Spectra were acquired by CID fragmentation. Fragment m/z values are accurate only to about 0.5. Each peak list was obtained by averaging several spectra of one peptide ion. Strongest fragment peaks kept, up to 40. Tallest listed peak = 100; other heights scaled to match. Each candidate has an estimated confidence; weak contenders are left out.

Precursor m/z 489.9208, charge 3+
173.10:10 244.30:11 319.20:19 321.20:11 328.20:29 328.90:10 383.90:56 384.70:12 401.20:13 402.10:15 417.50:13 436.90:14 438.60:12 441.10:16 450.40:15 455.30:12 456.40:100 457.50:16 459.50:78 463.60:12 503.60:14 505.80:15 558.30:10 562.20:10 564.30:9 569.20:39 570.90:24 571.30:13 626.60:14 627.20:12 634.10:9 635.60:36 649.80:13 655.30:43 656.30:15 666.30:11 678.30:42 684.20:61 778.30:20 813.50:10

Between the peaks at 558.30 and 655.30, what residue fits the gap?
The gap comes to 97.00. The residue that fits is proline (P), residue mass 97.05.

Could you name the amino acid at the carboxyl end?
Lysine (K)

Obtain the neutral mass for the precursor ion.
1466.741 Da, found by subtracting 1.00728 from the m/z and multiplying the difference by 3.

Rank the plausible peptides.
TPEIQDEPWKPK (firm)

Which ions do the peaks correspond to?
456.40: y11+++; 684.20: b6; 655.30: y5; 569.20: b5; 635.60: y10++; 328.20: y5++ or b3; 570.90: y9++; 441.10: b4; 450.40: y7++; 656.30: y5 isotope; 558.30: y4

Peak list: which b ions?
b4, b5 and b6.

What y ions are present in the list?
y4, y5, y7, y9, y10 and y11.

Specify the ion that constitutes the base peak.
At m/z 456.40 the ion is y11+++, which denotes the last 11 residues (PEIQDEPWKPK), charge 3+.